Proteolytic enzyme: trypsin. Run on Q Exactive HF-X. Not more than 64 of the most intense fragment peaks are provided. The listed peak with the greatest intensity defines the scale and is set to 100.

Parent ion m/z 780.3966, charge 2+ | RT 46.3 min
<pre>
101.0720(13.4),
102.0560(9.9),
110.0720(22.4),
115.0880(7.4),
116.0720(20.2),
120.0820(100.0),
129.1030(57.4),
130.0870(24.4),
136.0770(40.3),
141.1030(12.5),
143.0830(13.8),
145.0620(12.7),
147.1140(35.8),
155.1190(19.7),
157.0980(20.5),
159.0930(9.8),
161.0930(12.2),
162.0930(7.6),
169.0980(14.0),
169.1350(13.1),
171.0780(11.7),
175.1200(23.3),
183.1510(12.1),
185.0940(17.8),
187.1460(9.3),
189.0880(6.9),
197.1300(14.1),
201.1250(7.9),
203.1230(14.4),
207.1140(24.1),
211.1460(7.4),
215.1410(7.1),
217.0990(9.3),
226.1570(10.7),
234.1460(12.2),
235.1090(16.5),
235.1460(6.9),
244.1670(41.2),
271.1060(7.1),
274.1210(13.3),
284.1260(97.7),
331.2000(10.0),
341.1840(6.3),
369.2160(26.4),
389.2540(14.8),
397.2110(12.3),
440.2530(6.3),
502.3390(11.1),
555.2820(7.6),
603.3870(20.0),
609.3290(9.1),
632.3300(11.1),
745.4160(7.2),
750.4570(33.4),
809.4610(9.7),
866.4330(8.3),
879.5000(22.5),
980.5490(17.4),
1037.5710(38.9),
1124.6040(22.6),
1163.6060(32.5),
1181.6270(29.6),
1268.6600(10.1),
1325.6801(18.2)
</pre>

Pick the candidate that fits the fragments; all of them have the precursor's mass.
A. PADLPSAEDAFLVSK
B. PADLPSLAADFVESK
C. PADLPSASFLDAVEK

Choice B, PADLPSLAADFVESK.

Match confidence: 99%
Assignments:
y_1: 147.1140
y_2: 234.1460
y_5: 609.3290
y_8: 866.4330
y_11: 1163.6060
b_2: 169.0980
b_3: 284.1260
b_4: 397.2110
y_1-H2O: 129.1030
y_1-NH3: 130.0870
a_2: 141.1030
a_4: 369.2160
internal PSLAA: 440.2530
internal PSLAAD: 555.2820
imm. E: 102.0560
imm. F: 120.0820